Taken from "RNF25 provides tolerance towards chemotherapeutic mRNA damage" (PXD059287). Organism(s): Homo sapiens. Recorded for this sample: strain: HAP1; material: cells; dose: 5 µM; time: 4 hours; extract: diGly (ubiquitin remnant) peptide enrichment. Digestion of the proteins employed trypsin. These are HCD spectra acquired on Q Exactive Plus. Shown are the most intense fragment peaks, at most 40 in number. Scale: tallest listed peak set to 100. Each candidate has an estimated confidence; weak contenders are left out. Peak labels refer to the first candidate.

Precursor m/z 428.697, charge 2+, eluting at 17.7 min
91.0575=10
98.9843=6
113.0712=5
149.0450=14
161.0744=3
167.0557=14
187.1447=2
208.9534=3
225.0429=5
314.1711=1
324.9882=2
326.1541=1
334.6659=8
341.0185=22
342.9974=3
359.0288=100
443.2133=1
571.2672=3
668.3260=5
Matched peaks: 314.1711 -> y(2) +ER(+10), 443.2133 -> y(3) +E, 571.2672 -> y(4) +Q, 668.3260 -> y(5) +P, 334.6659 -> y(5)(2+), 326.1541 -> y(5)-NH3(2+), 161.0744 -> a(2)
Match: GMPQEER(+10)
P(correct): 90%
PTMs: a heavy SILAC label on R7
Explained intensity: 11%
Protein match: Spliceosome RNA helicase DDX39B (DDX39B, Q13838)
Organism: Homo sapiens
Observed mass: 855.379 Da